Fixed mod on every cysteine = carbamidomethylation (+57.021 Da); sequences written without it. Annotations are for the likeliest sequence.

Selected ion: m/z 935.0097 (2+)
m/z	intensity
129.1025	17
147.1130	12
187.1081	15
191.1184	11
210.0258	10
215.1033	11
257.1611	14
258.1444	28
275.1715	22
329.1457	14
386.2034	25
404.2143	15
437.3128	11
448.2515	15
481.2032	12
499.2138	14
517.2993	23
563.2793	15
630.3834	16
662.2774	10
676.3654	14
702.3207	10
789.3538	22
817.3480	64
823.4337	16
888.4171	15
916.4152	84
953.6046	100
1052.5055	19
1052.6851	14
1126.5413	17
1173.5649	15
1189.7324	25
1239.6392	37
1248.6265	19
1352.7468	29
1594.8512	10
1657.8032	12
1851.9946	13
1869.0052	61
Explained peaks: 129.1025 -> y1-H2O | 147.1130 -> y1 | 187.1081 -> a2 | 215.1033 -> b2 | 257.1611 -> y2-H2O | 258.1444 -> y2-NH3 | 275.1715 -> y2 | 329.1457 -> b3 | 386.2034 -> y3-H2O | 404.2143 -> y3 | 437.3128 -> int PLLL | 499.2138 -> b5-H2O | 517.2993 -> y4 | 630.3834 -> y5 | 662.2774 -> b6-H2O | 789.3538 -> a7 | 817.3480 -> b7 | 888.4171 -> a8 | 916.4152 -> b8 | 953.6046 -> y8 | 1189.7324 -> y10 | 1239.6392 -> b11 | 1594.8512 -> b14 | 1869.0052 -> precursor
Putative peptide: DVNSTYHVPLLLLEQK
How sure: near certain
Other candidates: none
Monoisotopic mass: 1868.0044 Da | Backbone bonds with an ion: 10 of 15 | Protein: CTP synthase 1 (URA7, P28274) | Protein positions: 244-259 | Cleavage: one end was not made by the enzyme

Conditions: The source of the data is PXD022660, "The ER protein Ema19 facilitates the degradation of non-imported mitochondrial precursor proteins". The study covers Chlamydomonas reinhardtii and Saccharomyces cerevisiae. The study asks how the ER membrane protein Ema19 affects the fate of mitochondrial precursor proteins that fail to be imported in yeast. Recorded for this sample: material: cell lysate; medium: full medium with 2% glucose; extract: GFP-Trap co-immunoprecipitation, on-bead tryptic digest. Proteins were cut into peptides with trypsin. Instrument: Q Exactive HF. The peak lists were processed by MaxQuant, which moves fragments of known charge to their 1+ m/z.